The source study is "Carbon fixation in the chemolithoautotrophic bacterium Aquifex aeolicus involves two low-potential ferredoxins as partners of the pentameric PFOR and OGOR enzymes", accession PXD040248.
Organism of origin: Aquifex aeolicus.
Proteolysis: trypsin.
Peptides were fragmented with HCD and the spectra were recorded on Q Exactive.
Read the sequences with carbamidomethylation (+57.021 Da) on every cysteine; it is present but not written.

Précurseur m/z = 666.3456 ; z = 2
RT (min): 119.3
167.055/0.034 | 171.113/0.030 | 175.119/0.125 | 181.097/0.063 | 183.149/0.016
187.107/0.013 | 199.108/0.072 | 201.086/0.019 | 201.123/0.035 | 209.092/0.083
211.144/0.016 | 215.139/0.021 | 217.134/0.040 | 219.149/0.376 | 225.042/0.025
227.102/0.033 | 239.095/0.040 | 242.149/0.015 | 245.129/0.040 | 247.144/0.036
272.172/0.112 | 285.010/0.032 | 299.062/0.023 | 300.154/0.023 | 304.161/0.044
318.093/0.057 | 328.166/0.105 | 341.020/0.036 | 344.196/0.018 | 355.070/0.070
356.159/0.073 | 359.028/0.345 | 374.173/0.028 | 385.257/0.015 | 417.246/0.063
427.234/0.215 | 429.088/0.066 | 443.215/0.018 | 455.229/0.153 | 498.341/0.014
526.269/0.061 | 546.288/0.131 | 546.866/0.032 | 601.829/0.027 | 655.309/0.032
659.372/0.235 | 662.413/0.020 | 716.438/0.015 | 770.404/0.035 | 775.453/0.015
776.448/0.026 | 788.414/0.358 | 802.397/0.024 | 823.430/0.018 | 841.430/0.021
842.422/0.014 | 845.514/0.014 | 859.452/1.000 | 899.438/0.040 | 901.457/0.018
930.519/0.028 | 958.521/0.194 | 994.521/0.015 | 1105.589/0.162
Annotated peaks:
* 175.119 = y(1)
* 304.161 = y(2)
* 417.246 = y(3)
* 546.288 = y(4)
* 659.372 = y(5)
* 788.414 = y(6)
* 859.452 = y(7)
* 958.521 = y(8)
* 1105.589 = y(9)
* 601.829 = y(10)^2
* 227.102 = b(2)
* 374.173 = b(3)
* 770.404 = y(6)-H2O
* 842.422 = y(7)-NH3
* 209.092 = b(2)-H2O
* 356.159 = b(3)-H2O
* 455.229 = b(4)-H2O
* 526.269 = b(5)-H2O
* 655.309 = b(6)-H2O
* 199.108 = a(2)
* 171.113 = internal VA
* 201.086 = internal AE
* 217.134 = internal PF-CO
* 219.149 = internal FV-CO
* 245.129 = internal PF
* 247.144 = internal FV
* 300.154 = internal VAE
* 344.196 = internal PFV
* 443.215 = internal AEIE
Ranking:
1) EPFVAEIEIER (0.99)
Chemical formula: C60H94N14O20; Calculated mass: 1330.6769 Da; Precursor mass error: -0.2 ppm; Matched intensity: 68%; Bonds covered: 10 of 10; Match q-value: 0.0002; Protein match: Phenylalanine--tRNA ligase beta subunit (pheT, O67620); Protein positions: 657-667; Taxon: Aquifex aeolicus; Peptide ends: one end was not made by the enzyme